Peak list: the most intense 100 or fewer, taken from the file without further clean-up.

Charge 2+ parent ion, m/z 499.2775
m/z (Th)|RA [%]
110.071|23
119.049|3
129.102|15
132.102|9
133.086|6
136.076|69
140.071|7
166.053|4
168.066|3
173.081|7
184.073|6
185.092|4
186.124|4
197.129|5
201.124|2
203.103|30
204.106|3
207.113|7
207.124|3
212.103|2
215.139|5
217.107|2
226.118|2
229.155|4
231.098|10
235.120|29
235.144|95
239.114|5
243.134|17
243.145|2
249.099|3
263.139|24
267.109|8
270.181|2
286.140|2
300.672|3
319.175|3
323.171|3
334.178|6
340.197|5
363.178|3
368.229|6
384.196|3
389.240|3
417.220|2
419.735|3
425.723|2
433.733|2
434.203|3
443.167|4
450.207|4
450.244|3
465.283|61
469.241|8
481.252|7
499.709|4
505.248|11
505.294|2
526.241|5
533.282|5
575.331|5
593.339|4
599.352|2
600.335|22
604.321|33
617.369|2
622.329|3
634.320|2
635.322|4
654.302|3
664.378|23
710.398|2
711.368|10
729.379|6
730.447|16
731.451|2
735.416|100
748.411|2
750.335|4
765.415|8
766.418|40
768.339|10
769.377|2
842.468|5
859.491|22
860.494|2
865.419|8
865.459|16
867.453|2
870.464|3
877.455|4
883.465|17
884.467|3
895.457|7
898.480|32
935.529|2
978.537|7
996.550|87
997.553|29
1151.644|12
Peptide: VYAAQPHVI - very high
Modifications: none | Chemical formula: C47H72N12O12 | Calculated mass: 996.5393 Da | Precursor error: +1.2 ppm | Cleavages seen: 8 of 8 | From protein: Protein FAM168A (FAM168A, Q92567) | Location: 157-165 | Protein's organism: Homo sapiens
Explained peaks:
m/z 735.42: y(7)
m/z 235.14: a(2)
m/z 136.08: Imm-Y
m/z 465.28: y(4)
m/z 898.48: y(8)
m/z 235.12: int PH
m/z 997.55: parent
m/z 263.14: b(2)
m/z 110.07: Imm-H
m/z 664.38: y(6)
m/z 132.10: y(1)
m/z 334.18: b(3)
m/z 368.23: y(3)
m/z 593.34: y(5)
m/z 434.20: int YAAQ
m/z 363.18: int QPH
m/z 207.12: int PH-CO
m/z 384.20: b(7) 2+
m/z 433.73: b(8) 2+
m/z 226.12: int QP

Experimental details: The sample was sourced from Homo sapiens. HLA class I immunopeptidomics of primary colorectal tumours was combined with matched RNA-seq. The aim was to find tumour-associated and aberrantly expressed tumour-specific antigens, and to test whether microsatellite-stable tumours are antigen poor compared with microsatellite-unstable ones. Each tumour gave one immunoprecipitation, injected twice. Sample conditions: material: primary tumor tissue (large intestine); clinical group: colorectal adenocarcinoma; extract: HLA class I peptides (W6/32 immunoprecipitation). Protease treatment was omitted before the peptides were measured. Instrument used: Orbitrap Ascend.